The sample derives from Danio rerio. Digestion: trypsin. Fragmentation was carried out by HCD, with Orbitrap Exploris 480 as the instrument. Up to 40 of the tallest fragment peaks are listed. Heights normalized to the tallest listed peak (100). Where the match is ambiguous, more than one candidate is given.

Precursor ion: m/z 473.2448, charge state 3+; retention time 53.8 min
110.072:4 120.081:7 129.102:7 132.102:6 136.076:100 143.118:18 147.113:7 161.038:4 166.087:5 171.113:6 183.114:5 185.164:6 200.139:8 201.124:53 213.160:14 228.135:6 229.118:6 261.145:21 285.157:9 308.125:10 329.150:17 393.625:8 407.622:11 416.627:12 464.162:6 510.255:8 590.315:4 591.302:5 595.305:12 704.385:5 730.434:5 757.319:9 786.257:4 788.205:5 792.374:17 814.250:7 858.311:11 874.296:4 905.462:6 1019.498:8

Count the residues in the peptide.
It contains 13 residues.

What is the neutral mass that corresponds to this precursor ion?
Subtract 1.00728 from the m/z and multiply the result by 3: 1416.713 Da.

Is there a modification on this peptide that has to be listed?
No modifications to list.

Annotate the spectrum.
129.102 y(1)-18
147.113 y(1)
201.124 a(2)
229.118 b(2)
285.157 int(GIN)
510.255 y(9)^2
590.315 y(5)
595.305 y(11)^2
792.374 y(7)
905.462 y(8)
1019.498 y(9)

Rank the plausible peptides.
- DLGINLSDKDAEK 0.99

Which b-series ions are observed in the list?
b2.